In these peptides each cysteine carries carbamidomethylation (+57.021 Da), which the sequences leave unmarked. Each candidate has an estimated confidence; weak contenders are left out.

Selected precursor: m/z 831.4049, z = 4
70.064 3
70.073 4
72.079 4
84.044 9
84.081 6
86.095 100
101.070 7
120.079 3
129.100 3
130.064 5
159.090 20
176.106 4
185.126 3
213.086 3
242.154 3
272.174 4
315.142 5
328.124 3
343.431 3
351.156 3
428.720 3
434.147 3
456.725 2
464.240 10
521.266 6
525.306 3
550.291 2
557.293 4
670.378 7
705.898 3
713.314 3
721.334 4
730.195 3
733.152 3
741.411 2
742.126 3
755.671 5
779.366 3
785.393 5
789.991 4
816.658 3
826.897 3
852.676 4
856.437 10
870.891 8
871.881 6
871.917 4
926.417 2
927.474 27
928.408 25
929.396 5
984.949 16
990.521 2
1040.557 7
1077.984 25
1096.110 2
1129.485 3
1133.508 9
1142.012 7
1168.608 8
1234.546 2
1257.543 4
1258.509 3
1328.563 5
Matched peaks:
imm. L/I: 86.095
b9: 927.474
y18++: 1077.984
y16++: 928.408
imm. W: 159.090
y17++: 984.949
b9++: 464.240
b8: 856.437
y19-NH3++: 1133.508
imm. E-H2O: 84.044
y15++: 870.891
b11: 1168.608
b10: 1040.557
y19++: 1142.012
b6: 670.378
imm. Q: 101.070
y4: 521.266
imm. K-NH3: 84.081
b7: 785.393
y11: 1328.563
QW internal: 315.142
b5: 557.293
y12++: 721.334
y10: 1257.543
p-H2O++++: 826.897
imm. F: 120.079
AI internal: 185.126
b8++: 428.720
y1-H2O: 129.100
y6-H2O: 779.366
y7: 926.417
Ranking:
* KIEDAIDAAIQWLDGNQLAESDEFEDKMK [very high, 99%]
Formula: C144H224N36O52S; Precursor error: +5.8 ppm; Intensity explained: 76%; Protein match: Heat shock 70 kDa protein 4 (L484_026318, W9R8D4); Position in protein: 575-603

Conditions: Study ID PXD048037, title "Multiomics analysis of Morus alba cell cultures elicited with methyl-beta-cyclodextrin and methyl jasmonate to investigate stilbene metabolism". The sample was prepared from Morus alba. Sample conditions: material: suspension culture cells; extract: total protein, phenol extraction, tryptic digest; time: 24 h. The protease here was trypsin. The mass spectrometer used was 6550 iFunnel Q-TOF LC/MS, with CID as the fragmentation method.